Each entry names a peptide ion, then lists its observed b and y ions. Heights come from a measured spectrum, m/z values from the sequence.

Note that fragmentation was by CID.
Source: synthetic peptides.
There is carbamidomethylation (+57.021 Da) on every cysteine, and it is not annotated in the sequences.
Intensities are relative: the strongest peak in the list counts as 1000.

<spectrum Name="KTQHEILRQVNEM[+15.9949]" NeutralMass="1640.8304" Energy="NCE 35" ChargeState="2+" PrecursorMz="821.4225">
<m_z>409.14 495.27 567.82 617.36 624.31 636.27 642.82 674.38 706.85 737.39 738.90 757.38 792.37 850.48 905.45 1006.58 1018.53 1134.64 1147.58 1233.71 1284.64 1347.75</m_z>
<ab>91 91 45 227 182 45 91 318 91 227 1000 636 364 227 273 227 318 91 227 364 182 91</ab>
<label>"y3" "b4" "b9(2+)" "b10(2+)" "b5" "y5" "y10(2+)" "b11(2+)" "y11(2+)" "b6" "b12(2+)" "y12(2+)" "y6" "b7" "y7" "b8" "y8" "b9" "y9" "b10" "y10" "b11"</label>
</spectrum>

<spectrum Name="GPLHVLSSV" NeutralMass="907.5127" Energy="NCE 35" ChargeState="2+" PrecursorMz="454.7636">
<m_z>205.12 268.17 292.15 309.19 352.71 377.73 396.22 405.23 426.25 504.30 617.38 641.36 704.41 754.45 791.44</m_z>
<ab>370 30 380 10 30 200 380 340 170 300 1000 40 660 30 530</ab>
<label>"y2" "b3" "y3" "b6(2+)" "b7(2+)" "y7(2+)" "b8(2+)" "y4" "y8(2+)" "y5" "b6" "y6" "b7" "y7" "b8"</label>
</spectrum>

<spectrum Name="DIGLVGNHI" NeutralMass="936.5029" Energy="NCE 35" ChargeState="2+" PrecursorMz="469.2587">
<m_z>229.12 269.16 286.14 355.20 383.20 399.22 403.71 411.75 440.23 498.29 539.29 555.31 652.38 709.40 806.42</m_z>
<ab>270 10 180 50 40 570 100 250 820 560 890 40 70 1000 40</ab>
<label>"b2" "y2" "b3" "y7(2+)" "y3" "b4" "b8(2+)" "y8(2+)" "y4" "b5" "y5" "b6" "y6" "y7" "b8"</label>
</spectrum>

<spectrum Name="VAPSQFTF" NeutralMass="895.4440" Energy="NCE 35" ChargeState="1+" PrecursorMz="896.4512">
<m_z>483.26 542.26 630.32 726.35 731.37 797.38</m_z>
<ab>30 20 140 1000 120 20</ab>
<label>"b5" "y4" "b6" "y6" "b7" "y7"</label>
</spectrum>